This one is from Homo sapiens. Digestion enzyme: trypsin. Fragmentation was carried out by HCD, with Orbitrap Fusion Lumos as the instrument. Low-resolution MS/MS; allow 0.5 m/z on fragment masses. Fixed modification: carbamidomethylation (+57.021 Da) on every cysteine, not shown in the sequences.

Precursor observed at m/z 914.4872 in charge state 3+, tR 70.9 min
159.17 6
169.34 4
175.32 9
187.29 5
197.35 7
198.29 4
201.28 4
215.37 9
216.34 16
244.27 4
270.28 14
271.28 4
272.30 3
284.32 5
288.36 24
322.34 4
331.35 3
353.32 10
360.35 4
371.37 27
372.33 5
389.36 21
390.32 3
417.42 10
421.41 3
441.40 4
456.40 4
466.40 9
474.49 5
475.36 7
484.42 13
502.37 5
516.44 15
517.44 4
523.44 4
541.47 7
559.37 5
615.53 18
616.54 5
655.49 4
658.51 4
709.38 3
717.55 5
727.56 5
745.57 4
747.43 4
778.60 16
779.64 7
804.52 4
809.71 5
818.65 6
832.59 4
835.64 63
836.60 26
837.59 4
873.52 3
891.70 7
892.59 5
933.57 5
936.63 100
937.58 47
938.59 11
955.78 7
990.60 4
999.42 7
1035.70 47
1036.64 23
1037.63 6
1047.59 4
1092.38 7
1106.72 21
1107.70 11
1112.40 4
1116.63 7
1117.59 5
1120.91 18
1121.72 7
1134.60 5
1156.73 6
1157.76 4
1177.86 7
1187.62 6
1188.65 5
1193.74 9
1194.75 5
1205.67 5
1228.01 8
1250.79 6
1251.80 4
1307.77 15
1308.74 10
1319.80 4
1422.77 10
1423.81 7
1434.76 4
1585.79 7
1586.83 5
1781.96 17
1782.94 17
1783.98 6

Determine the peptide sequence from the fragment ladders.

At charge 3+, a precursor m/z of 914.4872 gives a neutral mass of 2740.440 Da.

Reading from the C-terminal end, the y series starts at water plus a proton (19.018):
y1 175.32: +156.30 = R
y2 288.36: +113.04 = L/I
y3 417.42: +129.06 = E
y4 516.44: +99.02 = V
y5 615.53: +99.09 = V
y6 778.60: +163.07 = Y
y7 835.64: +57.04 = G
y8 936.63: +100.99 = T
y9 1035.70: +99.07 = V
y10 1106.72: +71.02 = A
y11 1193.74: +87.02 = S
y12 1250.79: +57.05 = G
y13 1307.77: +56.98 = G
y14 1422.77: +115.00 = D
y(n) 1781.96: +359.19 = unidentified residues
From the last y ion to the intact peptide (MH+): 959.49 = unidentified residues

Take a proton (1.007) as the start and read the b series from the N-terminus:
b(n) 389.36: +388.35 = unidentified residues
b(n) 502.37: +113.01 = L/I
b(n) 559.37: +57.00 = G
b(n) 745.57: +186.20 = W
b(n) 832.59: +87.02 = S
b(n) 1156.73: +324.14 = unidentified residues
b(n) 1319.80: +163.07 = Y
b(n) 1434.76: +114.96 = D

The complement of y 1781.96 lies 127.90 from b 832.59: K/Q
The complement of y 1781.96 lies 196.24 from b 1156.73: a gap that could be P + V

Reading, N- to C-terminus: [gap 388.35]LGWS(K/Q)[gap 196.24]YDGGSAVTGYVVELR (unresolved stretches are given as masses). Read L as L or I.

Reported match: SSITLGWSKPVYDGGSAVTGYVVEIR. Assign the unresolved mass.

SSIT weighs 388.196, for the gap of 388.35.
PV weighs 196.121, for the gap of 196.24.
Its calculated mass is 2740.407 Da, and the precursor gives 2740.440.

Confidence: 90%
Peaks accounted for:
y1	175.32
y2	288.36
y3	417.42
y4	516.44
y5	615.53
y6	778.60
y7	835.64
y8	936.63
y9	1035.70
y10	1106.72
y11	1193.74
y12	1250.79
y13	1307.77
y14	1422.77
y17	1781.96
y17++	891.70
y18++	955.78
y20++	1092.38
y21++	1120.91
b4	389.36
b5	502.37
b6	559.37
b7	745.57
b8	832.59
b11	1156.73
b12	1319.80
b13	1434.76
b4-H2O	371.37
b5-H2O	484.42
b6-H2O	541.47
b7-H2O	727.56
a7	717.55
a8	804.52
b3-H2O or y2-H2O	270.28
imm W	159.17
b4-H2O M+1	372.33
b4 M+1	390.32
y4 M+1	517.44
y5 M+1	616.54
y6 M+1	779.64
y7 M+1	836.60
y8 M+1	937.58
y9 M+1	1036.64
y10 M+1	1107.70
b11 M+1	1157.76
y11 M+1	1194.75
y12 M+1	1251.80
y13 M+1	1308.74
y14 M+1	1423.81
y17 M+1	1782.94